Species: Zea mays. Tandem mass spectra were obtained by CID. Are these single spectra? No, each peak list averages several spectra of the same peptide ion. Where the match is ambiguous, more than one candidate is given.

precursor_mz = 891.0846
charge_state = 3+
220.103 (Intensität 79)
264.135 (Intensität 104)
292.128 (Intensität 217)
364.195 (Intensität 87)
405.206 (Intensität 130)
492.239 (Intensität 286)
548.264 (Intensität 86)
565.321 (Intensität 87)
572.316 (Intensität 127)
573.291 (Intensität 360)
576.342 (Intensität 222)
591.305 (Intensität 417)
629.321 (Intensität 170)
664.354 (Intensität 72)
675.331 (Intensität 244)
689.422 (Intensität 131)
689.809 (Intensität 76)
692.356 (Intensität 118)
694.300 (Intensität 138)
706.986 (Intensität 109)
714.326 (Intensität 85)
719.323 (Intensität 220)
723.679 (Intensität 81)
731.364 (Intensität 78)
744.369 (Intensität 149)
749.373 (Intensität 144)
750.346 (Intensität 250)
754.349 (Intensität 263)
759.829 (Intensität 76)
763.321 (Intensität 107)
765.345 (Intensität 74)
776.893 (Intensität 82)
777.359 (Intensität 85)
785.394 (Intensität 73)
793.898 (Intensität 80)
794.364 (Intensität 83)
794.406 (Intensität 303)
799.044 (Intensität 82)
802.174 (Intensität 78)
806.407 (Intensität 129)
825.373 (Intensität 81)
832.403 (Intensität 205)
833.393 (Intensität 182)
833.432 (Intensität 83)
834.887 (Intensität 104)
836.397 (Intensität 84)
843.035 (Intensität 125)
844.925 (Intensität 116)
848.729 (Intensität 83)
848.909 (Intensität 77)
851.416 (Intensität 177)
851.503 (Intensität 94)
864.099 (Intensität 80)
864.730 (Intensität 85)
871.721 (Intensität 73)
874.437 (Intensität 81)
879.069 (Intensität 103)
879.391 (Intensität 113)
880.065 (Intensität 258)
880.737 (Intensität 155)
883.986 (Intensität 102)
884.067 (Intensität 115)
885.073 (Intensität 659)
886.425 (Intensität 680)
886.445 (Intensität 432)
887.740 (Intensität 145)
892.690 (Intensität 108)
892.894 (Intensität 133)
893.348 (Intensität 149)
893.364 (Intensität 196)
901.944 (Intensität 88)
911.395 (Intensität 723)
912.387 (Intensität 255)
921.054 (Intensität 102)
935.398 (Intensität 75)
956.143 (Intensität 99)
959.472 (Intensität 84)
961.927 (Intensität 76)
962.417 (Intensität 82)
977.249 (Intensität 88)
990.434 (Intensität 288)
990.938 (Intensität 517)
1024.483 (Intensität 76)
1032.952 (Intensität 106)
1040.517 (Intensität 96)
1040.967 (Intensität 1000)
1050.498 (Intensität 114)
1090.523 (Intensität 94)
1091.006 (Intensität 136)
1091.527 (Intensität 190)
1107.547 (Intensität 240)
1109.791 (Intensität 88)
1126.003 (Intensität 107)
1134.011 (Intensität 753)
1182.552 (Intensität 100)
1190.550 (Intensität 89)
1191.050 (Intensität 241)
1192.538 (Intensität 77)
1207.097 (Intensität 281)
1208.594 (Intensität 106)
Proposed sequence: QYISVTGTPSMPQQFATAYHQC[Carbamidomethyl]R
Match confidence: 90%
Elemental formula: C116H175N33O36S2
Calculated monoisotopic mass: 2670.2319 Da
Explained intensity: 42%
Bonds covered: 9 of 22
Order not shown by the fragments: Q1-Y2, P9-A16, T17-A18, Y19-R23
What each peak is:
ion	m/z
y5	763.32
y7	935.40
y15^2	911.40
y16^2	961.93
y17^2	990.43
y18^2	1040.97
y20^2	1134.01
y21^2	1190.55
b2	292.13
b3	405.21
b4	492.24
b5	591.31
b6	692.36
b7	749.37
b5-H2O	573.29
b6-NH3	675.33
b7-H2O	731.36
b8-H2O	832.40
b8-NH3	833.39
a2	264.14
a6	664.35
precursor-H2O^3	885.07
y16^2 13C	962.42
y17^2 13C	990.94
y21^2 13C	1191.05